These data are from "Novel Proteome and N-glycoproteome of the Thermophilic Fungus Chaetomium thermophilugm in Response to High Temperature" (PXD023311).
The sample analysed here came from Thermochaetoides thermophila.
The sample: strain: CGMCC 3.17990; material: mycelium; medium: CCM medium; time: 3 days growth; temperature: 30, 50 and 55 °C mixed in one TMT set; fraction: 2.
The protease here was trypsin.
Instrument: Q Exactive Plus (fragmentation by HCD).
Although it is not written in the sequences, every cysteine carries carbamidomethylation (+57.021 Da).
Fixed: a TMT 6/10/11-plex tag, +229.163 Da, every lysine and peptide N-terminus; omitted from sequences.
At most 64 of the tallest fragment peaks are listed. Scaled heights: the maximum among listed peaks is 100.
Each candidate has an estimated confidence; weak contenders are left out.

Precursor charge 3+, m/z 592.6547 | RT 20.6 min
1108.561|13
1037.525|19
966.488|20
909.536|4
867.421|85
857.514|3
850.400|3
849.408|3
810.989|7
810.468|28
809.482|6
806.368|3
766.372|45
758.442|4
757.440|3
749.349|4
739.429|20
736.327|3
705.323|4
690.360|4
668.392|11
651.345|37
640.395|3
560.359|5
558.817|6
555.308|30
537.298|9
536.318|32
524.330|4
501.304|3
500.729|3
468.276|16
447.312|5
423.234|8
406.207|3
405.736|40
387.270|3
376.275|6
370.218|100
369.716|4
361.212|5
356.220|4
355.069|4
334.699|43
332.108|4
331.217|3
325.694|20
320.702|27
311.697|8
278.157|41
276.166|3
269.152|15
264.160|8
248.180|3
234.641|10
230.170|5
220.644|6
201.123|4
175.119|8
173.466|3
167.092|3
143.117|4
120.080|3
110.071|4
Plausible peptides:
1. THSLAAVTN[Deamidated]DIFTR 0.99
Mods: deamidation on N9; Chemical formula: C75[13C]4H127N20[15N]O25; Theoretical neutral mass: 1774.9417 Da; Precursor error: +0.3 ppm; Explained intensity: 83%; Backbone bonds with an ion: 13 of 13; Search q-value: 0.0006; Protein match: Urease accessory protein ureG-like protein (CTHT_0002190, G0RZ97)
Matched peaks: b5(2+) 370.218; y7 867.421; y6 766.372; b4(2+) 334.699; b3(2+) 278.157; b6(2+) 405.736; y5 651.345; y4 536.318; b3 555.308; b6 810.468; b4-18(2+) 325.694; y8 966.488; b5 739.429; y9 1037.525; b2 468.276; b3-18(2+) 269.152; y10 1108.561; b4 668.392; b2(2+) 234.641; b3-18 537.298; y1 175.119; y3 423.234; b5-18(2+) 361.212; cleaved tag 230.170; SL internal 201.123; TN[Deamidated]D internal 332.108; imm. H 110.071; y6-17 749.349; b7 909.536; y7-18 849.408; y7-17 850.400; y3-17 406.207; imm. F 120.080; b1 331.217; y2 276.166; a4 640.395